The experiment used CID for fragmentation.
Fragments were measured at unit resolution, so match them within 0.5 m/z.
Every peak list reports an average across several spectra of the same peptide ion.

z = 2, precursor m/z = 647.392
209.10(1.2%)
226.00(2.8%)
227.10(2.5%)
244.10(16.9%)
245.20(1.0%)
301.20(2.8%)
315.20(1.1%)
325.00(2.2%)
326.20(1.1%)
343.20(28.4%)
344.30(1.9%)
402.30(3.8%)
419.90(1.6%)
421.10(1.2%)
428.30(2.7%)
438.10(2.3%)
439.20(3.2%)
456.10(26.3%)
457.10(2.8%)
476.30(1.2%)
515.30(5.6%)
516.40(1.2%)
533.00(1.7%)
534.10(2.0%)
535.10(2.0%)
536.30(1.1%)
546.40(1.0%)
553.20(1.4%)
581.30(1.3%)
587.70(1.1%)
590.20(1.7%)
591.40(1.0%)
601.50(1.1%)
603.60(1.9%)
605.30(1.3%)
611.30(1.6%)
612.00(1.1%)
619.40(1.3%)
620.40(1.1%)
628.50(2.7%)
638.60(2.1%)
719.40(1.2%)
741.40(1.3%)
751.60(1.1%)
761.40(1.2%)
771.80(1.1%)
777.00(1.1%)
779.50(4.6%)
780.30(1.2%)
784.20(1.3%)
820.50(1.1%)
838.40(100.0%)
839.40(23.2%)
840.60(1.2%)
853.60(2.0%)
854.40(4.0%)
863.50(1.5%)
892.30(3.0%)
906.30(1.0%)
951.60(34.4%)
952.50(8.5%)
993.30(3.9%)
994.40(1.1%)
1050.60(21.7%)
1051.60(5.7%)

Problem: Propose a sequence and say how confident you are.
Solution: DQVLPLILTGPK [99%]

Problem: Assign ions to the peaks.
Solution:
ion	m/z
y3 +GPK	301.20
y4 +T	402.30
y5 +L	515.30
y6 +I	628.50
y8 +PL	838.40
y9 +L	951.60
b3 +DQV	343.20
b4 +L	456.10
b7 +PLI	779.50
b3-H2O	325.00
b4-H2O	438.10
b4-NH3	439.20
b5-H2O	535.10
a4	428.30
b2 or y2	244.10
y10 or b10	1050.60
b4 iso1	457.10
y5 iso1	516.40
y8 iso1	839.40
y9 iso1	952.50

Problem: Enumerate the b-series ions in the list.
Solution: b3, b4 and b7.

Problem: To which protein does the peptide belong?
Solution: Pyrimidine/purine nucleotide 5'-monophosphate nucleosidase (ppnN, P0ADR8), residues 279 to 290.

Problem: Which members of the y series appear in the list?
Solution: y3, y4, y5, y6, y8 and y9.